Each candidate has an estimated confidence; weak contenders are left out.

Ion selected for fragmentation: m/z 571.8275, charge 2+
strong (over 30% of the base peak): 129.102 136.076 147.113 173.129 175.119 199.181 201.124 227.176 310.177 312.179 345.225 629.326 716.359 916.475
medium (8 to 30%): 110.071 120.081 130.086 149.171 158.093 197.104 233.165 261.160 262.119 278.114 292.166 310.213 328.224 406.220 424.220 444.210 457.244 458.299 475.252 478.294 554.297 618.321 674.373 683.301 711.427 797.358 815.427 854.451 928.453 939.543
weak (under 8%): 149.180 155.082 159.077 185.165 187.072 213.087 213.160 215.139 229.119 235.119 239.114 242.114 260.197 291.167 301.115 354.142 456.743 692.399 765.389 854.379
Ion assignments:
- y8, 716.359
- a2, 199.181
- y10, 916.475
- y7, 629.326
- y1, 147.113
- int. TV-CO, 173.129
- b2, 227.176
- y1-H2O, 129.102
- int. TV, 201.124
- b3-H2O, 310.213
- y1-NH3, 130.086
- y9, 815.427
- y5, 475.252
- b3, 328.224
- y6-H2O, 554.297
- y5-H2O, 457.244
- y3, 291.167
- int. GP, 155.082
- int. IT, 215.139
- int. SGP, 242.114
Best match: LITVSGPPSSGK (near certain, 99%)
Formula: C50H87N13O17
Theoretical neutral mass: 1141.6343 Da
Mass error: +5.4 ppm
Share of listed intensity explained: 52%
Backbone bonds with an ion: 7 of 11
Protein: CobW/P47K family protein (ureG, D5RER0)
Protein positions: 3-14
Observed mass: 1141.640 Da
Further peaks fit a co-eluting peptide: GRYFGTDGIR (2+, m/z 571.29): y1 175.119, y3 345.225, y6 618.321, y7 765.389, b7 797.358, b8 854.379, y8 928.453

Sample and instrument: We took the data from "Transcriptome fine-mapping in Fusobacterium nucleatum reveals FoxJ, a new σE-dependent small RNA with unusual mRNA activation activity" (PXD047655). Taxonomy: Fusobacterium nucleatum subsp. nucleatum ATCC 23726. The sample: strain: ATCC 23726; material: cells; genome: NZ_CP028109.1. Cleaved with trypsin. Run on Orbitrap Fusion, fragmented with HCD.